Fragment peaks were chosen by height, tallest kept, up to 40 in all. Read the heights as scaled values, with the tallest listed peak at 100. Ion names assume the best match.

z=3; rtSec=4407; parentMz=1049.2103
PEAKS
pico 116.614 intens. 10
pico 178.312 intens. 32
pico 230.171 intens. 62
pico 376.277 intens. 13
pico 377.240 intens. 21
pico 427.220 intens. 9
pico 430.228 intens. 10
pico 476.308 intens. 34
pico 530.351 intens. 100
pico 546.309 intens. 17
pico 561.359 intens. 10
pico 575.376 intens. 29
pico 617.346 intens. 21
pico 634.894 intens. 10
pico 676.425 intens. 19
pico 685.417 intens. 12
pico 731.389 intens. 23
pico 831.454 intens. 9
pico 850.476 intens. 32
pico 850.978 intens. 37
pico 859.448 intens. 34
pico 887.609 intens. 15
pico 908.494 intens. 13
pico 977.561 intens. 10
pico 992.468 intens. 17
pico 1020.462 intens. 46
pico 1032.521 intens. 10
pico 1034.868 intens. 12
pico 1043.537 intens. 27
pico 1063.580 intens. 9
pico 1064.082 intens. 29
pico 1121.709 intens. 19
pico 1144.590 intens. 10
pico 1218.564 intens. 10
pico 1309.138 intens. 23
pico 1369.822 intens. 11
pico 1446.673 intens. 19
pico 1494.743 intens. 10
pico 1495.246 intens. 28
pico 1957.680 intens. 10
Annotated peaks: y3 at 530.351 | tag ion at 230.171 | b8 at 1020.462 | y12++ M+1 at 850.978 | y12++ at 850.476 | p-NH3+++ at 1043.537 | b6 at 731.389 | b5 at 617.346 | y6 at 1121.709 | b12 at 1446.673 | b4 at 546.309 | a8 at 992.468 | y4 at 887.609 | y1 at 376.277 | y8++ at 685.417 | y8 at 1369.822 | y6++ at 561.359 | y7++ at 634.894 | b10 at 1218.564 | y16++ at 1063.580 | int. PTID at 427.220
Proposed peptide: (tmt)-GTGTANQ(deam)C(cam)PTIDGGSETFSFK(tmt)PGK(tmt)
Confidence: 60%
Next best: (tmt)-GTGTAN(deam)QC(cam)PTIDGGSETFSFK(tmt)PGK(tmt) - 10%; something unlisted - 30%

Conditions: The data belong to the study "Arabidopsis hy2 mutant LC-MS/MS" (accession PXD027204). Derived from Arabidopsis thaliana. Conditions of this sample: strain: Col-4; material: seedlings; genotype: wild type; medium: half-strength Murashige and Skoog, 1% sucrose, agar; fraction: 5. Proteins were subjected to digestion with trypsin. Which instrument and fragmentation? Orbitrap Fusion Lumos and HCD.